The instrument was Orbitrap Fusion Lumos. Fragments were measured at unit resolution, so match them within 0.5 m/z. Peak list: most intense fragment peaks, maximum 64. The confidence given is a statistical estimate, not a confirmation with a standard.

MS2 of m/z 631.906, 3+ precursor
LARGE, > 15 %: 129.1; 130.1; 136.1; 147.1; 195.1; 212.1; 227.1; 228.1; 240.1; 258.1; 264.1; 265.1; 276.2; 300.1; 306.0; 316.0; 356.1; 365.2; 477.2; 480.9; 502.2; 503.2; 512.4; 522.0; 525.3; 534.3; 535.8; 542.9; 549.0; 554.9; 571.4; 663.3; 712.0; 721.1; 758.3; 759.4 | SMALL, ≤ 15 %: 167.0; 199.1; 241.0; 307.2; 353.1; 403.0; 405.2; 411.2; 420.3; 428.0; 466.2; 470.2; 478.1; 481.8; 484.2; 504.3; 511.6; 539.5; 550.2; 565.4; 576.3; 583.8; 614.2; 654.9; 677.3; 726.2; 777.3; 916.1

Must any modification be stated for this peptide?
Yes. To report: phosphorylation on S4 and phosphorylation on S7.

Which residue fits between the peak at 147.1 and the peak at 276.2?
The spacing comes out at 129.1. That corresponds to glutamate (E), residue mass 129.0.

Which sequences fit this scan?
  EQDS(+79.97)DVS(+79.97)EDVKPEEK (almost certain, 98%)

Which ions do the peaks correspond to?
{"129.1": "y1-H2O", "147.1": "y1", "240.1": "b2-H2O", "258.1": "b2", "276.2": "y2", "356.1": "b3-NH3", "405.2": "y3", "484.2": "y4-H2O", "502.2": "y4", "503.2": "y4 13C", "522.0": "y9-H3PO4++ or b4-H2O", "534.3": "b9-H3PO4++"}

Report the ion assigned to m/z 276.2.
It is y2 at m/z 276.2: the last 2 residues (EK), charge 1+.

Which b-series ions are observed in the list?
b2.

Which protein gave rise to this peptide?
SWI/SNF complex subunit SMARCC1 (Smarcc1, P97496), residues 818 to 832.

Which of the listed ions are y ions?
y1, y2, y3 and y4.